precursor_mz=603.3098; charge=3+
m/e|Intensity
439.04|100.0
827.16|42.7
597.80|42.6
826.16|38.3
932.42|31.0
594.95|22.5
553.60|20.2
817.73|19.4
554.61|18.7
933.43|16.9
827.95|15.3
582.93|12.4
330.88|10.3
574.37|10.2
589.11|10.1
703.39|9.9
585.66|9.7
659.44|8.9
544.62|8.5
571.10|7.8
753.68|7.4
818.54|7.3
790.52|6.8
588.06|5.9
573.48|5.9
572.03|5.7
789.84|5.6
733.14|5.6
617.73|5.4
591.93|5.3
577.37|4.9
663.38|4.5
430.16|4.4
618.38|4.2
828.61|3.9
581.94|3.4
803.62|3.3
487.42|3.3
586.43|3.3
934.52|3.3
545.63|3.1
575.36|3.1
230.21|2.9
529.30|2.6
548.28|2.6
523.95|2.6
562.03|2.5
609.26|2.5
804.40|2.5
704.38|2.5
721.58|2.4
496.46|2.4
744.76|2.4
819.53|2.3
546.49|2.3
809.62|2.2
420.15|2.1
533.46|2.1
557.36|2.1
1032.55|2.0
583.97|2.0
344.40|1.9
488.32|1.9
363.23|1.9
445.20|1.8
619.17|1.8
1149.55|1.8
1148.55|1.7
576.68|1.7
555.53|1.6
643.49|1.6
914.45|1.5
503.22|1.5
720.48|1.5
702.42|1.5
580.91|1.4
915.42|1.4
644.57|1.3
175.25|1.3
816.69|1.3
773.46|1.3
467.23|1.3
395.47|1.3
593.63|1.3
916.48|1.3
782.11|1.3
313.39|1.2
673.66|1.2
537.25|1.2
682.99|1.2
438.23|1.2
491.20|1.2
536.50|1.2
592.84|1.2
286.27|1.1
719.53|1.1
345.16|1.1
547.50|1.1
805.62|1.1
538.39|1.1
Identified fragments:
330.88 → y3^2 +K(+229.16)QR
439.04 → y5^2 +SE
496.46 → y6^2 +D
553.60 → y7^2 +N
733.14 → y10^2 +TEE
574.37 → b3 +(+229.16)-NTE
703.39 → b4 +E
932.42 → b6 +ND
753.68 → b9^2 +SEK(+229.16)
817.73 → b10^2 +Q
544.62 → y7-H2O^2
557.36 → b3-NH3
575.36 → b3 iso1
704.38 → b4 iso1
933.43 → b6 iso1
Top hit: (+229.16)-NTEENDSEK(+229.16)QR (prob. 0.99)
PTMs: a TMT 6/10/11-plex tag on the N-terminus and a TMT 6/10/11-plex tag on K9; Chemical formula: C67[13C]8H124N20[15N]2O29; Monoisotopic mass: 1806.9114 Da; Precursor mass error: -2.1 ppm; Intensity explained: 38%; Protein's organism: Homo sapiens; Residues the ladder does not order: T2-E3, S7-E8

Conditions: The sample comes from Homo sapiens. The peptides come from proteins digested with trypsin. Fragmentation by CID; spectra measured on Orbitrap Fusion Lumos. The fragment scans are low resolution (about ±0.5 m/z).